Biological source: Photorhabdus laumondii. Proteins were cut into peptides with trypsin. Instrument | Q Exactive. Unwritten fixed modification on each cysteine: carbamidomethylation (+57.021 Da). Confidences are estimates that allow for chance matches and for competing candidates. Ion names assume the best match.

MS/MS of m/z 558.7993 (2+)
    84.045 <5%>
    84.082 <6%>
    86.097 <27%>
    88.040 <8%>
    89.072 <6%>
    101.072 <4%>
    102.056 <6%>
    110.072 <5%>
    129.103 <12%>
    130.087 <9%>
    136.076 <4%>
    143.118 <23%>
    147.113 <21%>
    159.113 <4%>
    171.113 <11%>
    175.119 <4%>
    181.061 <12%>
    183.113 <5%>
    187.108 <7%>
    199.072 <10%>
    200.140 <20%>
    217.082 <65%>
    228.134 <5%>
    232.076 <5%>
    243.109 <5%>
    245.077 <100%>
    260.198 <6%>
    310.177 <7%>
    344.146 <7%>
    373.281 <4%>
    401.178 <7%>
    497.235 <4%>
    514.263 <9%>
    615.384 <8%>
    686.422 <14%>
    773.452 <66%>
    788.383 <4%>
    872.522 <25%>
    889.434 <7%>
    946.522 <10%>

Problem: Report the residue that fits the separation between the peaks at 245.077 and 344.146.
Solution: Spacing 99.069 -> valine (V), residue mass 99.068.

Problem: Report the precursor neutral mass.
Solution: Evaluating 2 × (m/z − 1.00728) gives 1115.584 Da.

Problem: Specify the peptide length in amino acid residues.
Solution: The peptide has 10 residues.

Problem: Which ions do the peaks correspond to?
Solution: y1 147.113, y2 260.198, y3 373.281, y5 615.384, y6 686.422, y7 773.452, y8 872.522, b2 245.077, b3 344.146, y1-H2O 129.103, y1-NH3 130.087, a1 88.040, a2 217.082, internal-VS-CO 159.113, internal-VS 187.108, internal-NQ 243.109, internal-SANQ 401.178, imm(E-H2O) 84.045, imm(K-NH3) 84.082, imm(L/I) 86.097, imm(Q) 101.072, imm(E) 102.056

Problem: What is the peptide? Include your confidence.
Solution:
1. DEVSANQLIK | very strong

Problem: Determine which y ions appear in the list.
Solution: y1, y2, y3, y5, y6, y7 and y8.

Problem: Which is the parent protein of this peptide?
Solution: 3-methyl-2-oxobutanoate hydroxymethyltransferase (panB, Q7N869), residues 156 to 165.

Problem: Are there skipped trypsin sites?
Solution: Missed cleavages: none.